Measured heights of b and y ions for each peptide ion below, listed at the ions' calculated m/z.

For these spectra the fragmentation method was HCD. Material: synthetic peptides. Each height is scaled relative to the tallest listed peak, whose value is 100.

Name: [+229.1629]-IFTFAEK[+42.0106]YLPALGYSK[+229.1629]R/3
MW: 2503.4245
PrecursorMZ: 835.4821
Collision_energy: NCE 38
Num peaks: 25
175.1190 11 y1
343.2543 26 b1
490.3227 14 b2
554.8157 13 b7^2
560.8375 56 y8^2
591.3704 16 b3
617.3795 14 y9^2
698.9111 7 y10^2
738.4388 18 b4
783.9639 7 y11^2
809.4759 21 b5
839.4937 19 y5
848.4852 5 y12^2
938.5185 33 b6
952.5778 8 y6
957.5380 10 y14^2
1008.0618 6 y15^2
1023.6149 8 y7
1081.5961 14 y16^2
1108.6240 32 b7
1120.6676 100 y8
1233.7517 16 y9
1271.6874 11 b8
1384.7714 6 b9
1396.8149 9 y10

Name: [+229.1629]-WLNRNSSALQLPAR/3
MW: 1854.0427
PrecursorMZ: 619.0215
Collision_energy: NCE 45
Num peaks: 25
172.1080 3 y3^2
175.1190 100 y1
246.1561 5 y2
343.2088 40 y3
416.2495 44 b1
456.2929 17 y4
529.3336 31 b2
544.2960 20 b7^2
579.8145 36 b8^2
584.3515 19 y5
636.3565 20 b9^2
643.3765 21 b3
697.4355 17 y6
700.3858 17 b10^2
720.4075 2 y13^2
768.4727 15 y7
799.4776 2 b4
840.9728 4 b13^2
855.5047 16 y8
942.5367 15 y9
1056.5796 17 y10
1087.5846 7 b7
1158.6217 9 b8
1271.7058 7 b9
1326.7236 2 y12

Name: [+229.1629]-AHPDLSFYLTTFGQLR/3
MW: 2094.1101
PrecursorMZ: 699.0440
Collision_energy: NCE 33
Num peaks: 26
175.1190 12 y1
219.6367 1 b2^2
288.2030 4 y2
301.2073 8 b1
310.6794 3 y5^2
325.6766 84 b4^2
382.2186 51 b5^2
425.7346 99 b6^2
438.2662 64 b2
473.2831 29 y4
499.2689 51 b7^2
580.8005 44 b8^2
620.3515 37 y5
637.3425 8 b9^2
650.3459 15 b4
687.8664 3 b10^2
721.3992 48 y6
763.4300 10 b5
822.4468 100 y7
850.4620 14 b6
935.5309 49 y8
997.5305 14 b7
1098.5942 27 y9
1160.5938 8 b8
1245.6626 10 y10
1332.6947 5 y11

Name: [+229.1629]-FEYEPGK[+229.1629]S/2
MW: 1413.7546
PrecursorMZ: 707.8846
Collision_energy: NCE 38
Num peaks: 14
309.1946 1 y4^2
377.2386 21 b1
463.3078 5 y2
506.2812 43 b2
520.3292 5 y3
617.3820 100 y4
655.3633 9 b7^2
669.3445 24 b3
746.4246 9 y5
798.3871 53 b4
895.4399 3 b5
909.4879 9 y6
952.4614 3 b6
1038.5305 7 y7

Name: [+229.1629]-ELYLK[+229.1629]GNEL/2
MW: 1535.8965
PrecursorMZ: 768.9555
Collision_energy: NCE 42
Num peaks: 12
359.2128 100 b1
472.2969 59 b2
553.3547 9 b5^2
581.8654 4 b6^2
635.3602 54 b3
638.8869 8 b7^2
703.4082 4 b8^2
748.4443 23 b4
789.4668 16 y5
902.5508 9 y6
1065.6141 7 y7
1178.6982 4 y8

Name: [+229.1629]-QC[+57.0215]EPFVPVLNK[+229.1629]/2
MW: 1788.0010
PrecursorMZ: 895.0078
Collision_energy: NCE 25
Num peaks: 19
358.2288 28 b1
376.2757 18 y1
490.3187 21 y2
518.2595 14 b2
603.4027 17 y3
647.3020 79 b3
702.4711 2 y4
744.3548 3 b4
799.5239 100 y5
891.4232 17 b5
898.5923 10 y6
990.4916 79 b6
1045.6608 3 y7
1142.7135 67 y8
1186.6128 11 b8
1271.7561 10 y9
1299.6969 10 b9
1413.7397 7 b10
1431.7867 14 y10

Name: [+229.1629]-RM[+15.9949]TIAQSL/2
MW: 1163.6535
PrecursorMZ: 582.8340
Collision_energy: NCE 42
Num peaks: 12
132.1019 93 y1
219.1339 100 y2
347.1925 11 y3
374.2229 17 b4^2
409.7414 19 b5^2
473.7707 24 b6^2
517.2867 7 b7^2
533.3067 6 b2
634.3544 4 b3
747.4385 6 b4
818.4756 9 b5
946.5342 26 b6

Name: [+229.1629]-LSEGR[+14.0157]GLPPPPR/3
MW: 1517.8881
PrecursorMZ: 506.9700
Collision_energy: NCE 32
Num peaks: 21
175.1190 19 y1
233.6423 7 y4^2
282.1686 36 y5^2
343.2543 8 b1
369.2245 7 y3
393.7372 36 b5^2
422.2479 12 b6^2
430.2863 7 b2
466.2773 23 y4
478.7899 97 b7^2
480.7905 100 y9^2
527.3163 17 b8^2
559.3289 44 b3
563.3300 61 y5
575.8427 17 b9^2
588.8278 15 y11^2
616.3503 4 b4
624.3691 19 b10^2
672.8955 11 b11^2
676.4141 5 y6
733.4355 14 y7

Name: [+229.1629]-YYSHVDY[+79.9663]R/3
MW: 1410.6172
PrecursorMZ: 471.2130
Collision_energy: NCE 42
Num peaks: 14
175.1190 17 y1
385.1551 5 y5^2
390.6975 3 b4^2
393.2336 61 b1
418.1486 100 y2
428.6711 1 y6^2
497.7452 4 b6^2
533.1755 31 y3
556.2969 43 b2
632.2440 25 y4
643.3289 37 b3
769.3029 4 y5
780.3878 2 b4
856.3349 2 y6

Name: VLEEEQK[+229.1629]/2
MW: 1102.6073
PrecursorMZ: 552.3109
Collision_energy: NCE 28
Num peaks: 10
213.1598 70 b2
342.2024 24 b3
376.2757 76 y1
446.2347 35 y5^2
502.7767 30 y6^2
504.3343 100 y2
600.2875 11 b5
633.3769 64 y3
762.4195 65 y4
891.4621 65 y5

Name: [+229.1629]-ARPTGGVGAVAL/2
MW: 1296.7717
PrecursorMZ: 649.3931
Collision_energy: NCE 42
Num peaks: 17
132.1019 21 y1
203.1390 23 y2
301.2073 2 b1
385.2296 5 b6^2
434.7637 7 b7^2
457.3084 7 b2
463.2745 83 b8^2
498.7930 100 b9^2
499.2931 39 y11^2
548.3273 28 b10^2
583.8458 6 b11^2
769.4518 4 b6
868.5202 2 b7
925.5417 16 b8
996.5788 27 b9
997.5789 11 y11
1095.6472 3 b10

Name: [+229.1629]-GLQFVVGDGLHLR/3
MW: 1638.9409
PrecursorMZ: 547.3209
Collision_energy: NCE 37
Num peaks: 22
175.1190 11 y1
213.1346 5 y3^2
269.6766 1 y4^2
287.1917 3 b1
288.2030 7 y2
298.1874 6 y5^2
355.7008 3 y6^2
384.2116 8 y7^2
400.2757 18 b2
425.2619 11 y3
433.7458 6 y8^2
528.3343 100 b3
538.3460 3 y4
595.3674 44 y5
675.4027 97 b4
710.3944 12 y6
767.4158 63 y7
774.4711 27 b5
866.4843 47 y8
873.5396 1 b6
965.5527 5 y9
1112.6211 1 y10

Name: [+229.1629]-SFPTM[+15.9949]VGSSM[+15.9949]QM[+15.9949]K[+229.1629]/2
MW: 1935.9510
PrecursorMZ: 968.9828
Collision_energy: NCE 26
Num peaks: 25
317.2022 32 b1
376.2757 17 y1
464.2707 100 b2
523.3112 4 y2
561.3234 3 b3
651.3697 6 y3
662.3711 10 b4
737.3511 18 y11^2
809.4065 14 b5
810.8853 17 y12^2
885.4371 6 y5
908.4749 29 b6
965.4964 23 b7
972.4692 5 y6
1029.4906 25 y7
1052.5284 7 b8
1128.5591 12 y8
1139.5604 3 b9
1275.5945 3 y9
1286.5958 3 b10
1376.6421 3 y10
1414.6544 3 b11
1473.6949 28 y11
1561.6898 3 b12
1620.7633 2 y12

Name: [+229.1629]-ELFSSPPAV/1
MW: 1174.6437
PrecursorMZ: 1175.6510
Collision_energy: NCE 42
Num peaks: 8
189.1234 4 y2
286.1761 27 y3
359.2128 100 b1
383.2289 20 y4
472.2969 54 b2
619.3653 29 b3
706.3973 15 b4
793.4293 2 b5